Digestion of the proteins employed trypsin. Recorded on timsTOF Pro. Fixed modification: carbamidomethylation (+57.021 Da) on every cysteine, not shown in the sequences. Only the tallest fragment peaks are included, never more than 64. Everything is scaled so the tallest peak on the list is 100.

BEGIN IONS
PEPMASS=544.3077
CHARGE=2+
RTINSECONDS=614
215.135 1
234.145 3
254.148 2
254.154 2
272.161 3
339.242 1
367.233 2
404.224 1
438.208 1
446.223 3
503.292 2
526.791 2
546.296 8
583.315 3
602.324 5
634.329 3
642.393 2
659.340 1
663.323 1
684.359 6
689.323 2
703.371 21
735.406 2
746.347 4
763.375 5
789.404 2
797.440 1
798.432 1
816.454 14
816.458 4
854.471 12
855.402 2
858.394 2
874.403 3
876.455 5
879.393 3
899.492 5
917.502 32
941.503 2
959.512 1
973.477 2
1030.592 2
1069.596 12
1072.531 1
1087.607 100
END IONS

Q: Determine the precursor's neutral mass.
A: Using (m/z − 1.00728) × 2, the mass is 1086.601 Da.

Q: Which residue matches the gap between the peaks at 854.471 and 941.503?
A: The match is serine (S): gap 87.032, residue mass 87.032.

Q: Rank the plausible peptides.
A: GLTITRPDSK (99%)

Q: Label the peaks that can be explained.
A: 234.145 = y2; 254.148 = b3-H2O; 272.161 = b3; 367.233 = b4-H2O; 446.223 = y4; 602.324 = y5; 642.393 = b6; 703.371 = y6; 816.458 = y7; 854.471 = b8; 899.492 = y8-H2O; 917.502 = y8; 941.503 = b9; 1030.592 = y9; 1087.607 = prec
Likely co-fragmented peptide: LVQGPCDAVK (2+, m/z 543.78): 689.323 = y6; 746.347 = y7; 874.403 = y8; 973.477 = y9